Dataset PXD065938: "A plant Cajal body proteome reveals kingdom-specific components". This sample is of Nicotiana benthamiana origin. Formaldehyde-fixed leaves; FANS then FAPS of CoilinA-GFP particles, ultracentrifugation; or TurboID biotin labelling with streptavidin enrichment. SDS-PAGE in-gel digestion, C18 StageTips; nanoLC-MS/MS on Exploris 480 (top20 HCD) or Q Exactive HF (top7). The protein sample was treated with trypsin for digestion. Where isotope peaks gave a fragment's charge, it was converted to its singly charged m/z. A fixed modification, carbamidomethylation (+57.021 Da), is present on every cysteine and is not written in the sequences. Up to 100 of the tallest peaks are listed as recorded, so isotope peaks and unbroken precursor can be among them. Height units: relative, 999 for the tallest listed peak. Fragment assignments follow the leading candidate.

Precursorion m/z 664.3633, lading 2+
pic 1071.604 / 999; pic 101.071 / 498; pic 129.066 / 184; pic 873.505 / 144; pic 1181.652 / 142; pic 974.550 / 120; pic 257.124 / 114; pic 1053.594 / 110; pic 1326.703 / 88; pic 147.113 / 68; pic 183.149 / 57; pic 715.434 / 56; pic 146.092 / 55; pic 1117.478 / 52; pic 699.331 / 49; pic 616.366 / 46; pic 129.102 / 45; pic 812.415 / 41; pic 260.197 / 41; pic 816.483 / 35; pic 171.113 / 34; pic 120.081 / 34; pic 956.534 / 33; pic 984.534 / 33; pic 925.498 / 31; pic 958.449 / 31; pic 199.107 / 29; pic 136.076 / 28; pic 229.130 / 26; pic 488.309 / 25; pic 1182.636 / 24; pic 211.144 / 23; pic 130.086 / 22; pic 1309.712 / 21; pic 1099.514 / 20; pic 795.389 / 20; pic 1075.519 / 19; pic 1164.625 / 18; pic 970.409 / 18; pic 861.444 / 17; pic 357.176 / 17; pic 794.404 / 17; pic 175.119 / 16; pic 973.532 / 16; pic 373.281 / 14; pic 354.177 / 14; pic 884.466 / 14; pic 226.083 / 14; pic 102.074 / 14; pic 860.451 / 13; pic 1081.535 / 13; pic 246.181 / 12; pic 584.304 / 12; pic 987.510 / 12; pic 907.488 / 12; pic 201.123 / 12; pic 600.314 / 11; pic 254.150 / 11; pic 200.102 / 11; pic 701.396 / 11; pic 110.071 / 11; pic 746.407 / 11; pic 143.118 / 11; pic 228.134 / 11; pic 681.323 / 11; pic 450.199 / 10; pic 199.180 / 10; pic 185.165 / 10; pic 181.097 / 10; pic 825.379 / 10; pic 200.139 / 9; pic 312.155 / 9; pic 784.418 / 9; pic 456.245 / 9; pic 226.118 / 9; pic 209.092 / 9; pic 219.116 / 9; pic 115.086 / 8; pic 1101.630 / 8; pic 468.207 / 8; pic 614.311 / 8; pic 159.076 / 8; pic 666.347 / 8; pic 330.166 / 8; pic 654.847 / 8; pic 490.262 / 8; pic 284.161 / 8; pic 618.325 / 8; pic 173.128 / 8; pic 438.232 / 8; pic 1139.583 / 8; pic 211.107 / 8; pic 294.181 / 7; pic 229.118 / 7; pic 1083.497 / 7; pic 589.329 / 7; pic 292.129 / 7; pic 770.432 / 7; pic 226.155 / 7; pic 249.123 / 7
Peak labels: 147.113 = y1 +K, 260.197 = y2 +L, 373.281 = y3 +I, 488.309 = y4 +D, 616.366 = y5 +Q, 715.434 = y6 +V, 816.483 = y7 +T, 873.505 = y8 +G, 974.550 = y9 +T, 1071.604 = y10 +P, 129.066 = b2 +GA, 257.124 = b3 +Q, 354.177 = b4 +P, 129.102 = y1-H2O, 130.086 = y1-NH3, 956.534 = y9-H2O, 1053.594 = y10-H2O, 1181.652 = y11-H2O, 1182.636 = y11-NH3, 101.071 = a2, 229.130 = a3, 159.076 = int TG, 171.113 = int PT-CO, 173.128 = int TV-CO, 181.097 = int PT-H2O, 199.107 = int PT, 200.102 = int AQ, 200.139 = int VQ-CO, 201.123 = int TV, 226.118 = int QP, 228.134 = int VQ, 229.118 = int DI, 357.176 = int QDI, 456.245 = int VQDI, 584.304 = int PTGTVQ, 102.074 = a2 isotope
Leading candidate: GAQPTGTVQDILK, probability 99%
Modifications: none
Formula: C57H98N16O20
Calculated monoisotopic mass: 1326.7143 Da
Backbone bonds with an ion: 11 of 12
From protein: Small ribosomal subunit protein bS16c (rps16, Q3C1G1)
Location: 60-72
Precursor neutral mass: 1326.712 Da
Order not shown by the fragments: G1-A2